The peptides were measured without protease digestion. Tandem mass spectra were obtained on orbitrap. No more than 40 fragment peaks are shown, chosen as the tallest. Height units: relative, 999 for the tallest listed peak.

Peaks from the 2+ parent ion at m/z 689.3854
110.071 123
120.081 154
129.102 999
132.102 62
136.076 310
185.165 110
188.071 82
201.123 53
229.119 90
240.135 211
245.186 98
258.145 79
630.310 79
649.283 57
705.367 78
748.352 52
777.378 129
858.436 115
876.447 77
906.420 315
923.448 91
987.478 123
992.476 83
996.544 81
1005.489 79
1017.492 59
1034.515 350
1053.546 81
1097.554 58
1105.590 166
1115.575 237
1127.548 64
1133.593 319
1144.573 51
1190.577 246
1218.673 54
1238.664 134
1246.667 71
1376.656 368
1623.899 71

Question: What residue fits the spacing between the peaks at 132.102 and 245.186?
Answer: The spacing of 113.084 matches leucine or isoleucine (L/I), whose residue mass is 113.084.

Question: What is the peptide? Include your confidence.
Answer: KEKEDFEKVIL - firm

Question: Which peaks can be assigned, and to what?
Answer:
* 120.081 = F immonium
* 132.102 = y1
* 240.135 = b2-H2O
* 245.186 = y2
* 258.145 = b2
* 630.310 = b5
* 777.378 = b6
* 906.420 = b7
* 1017.492 = b8-NH3
* 1034.515 = b8
* 1105.590 = a9
* 1115.575 = b9-H2O
* 1133.593 = b9
* 1218.673 = a10
* 1246.667 = b10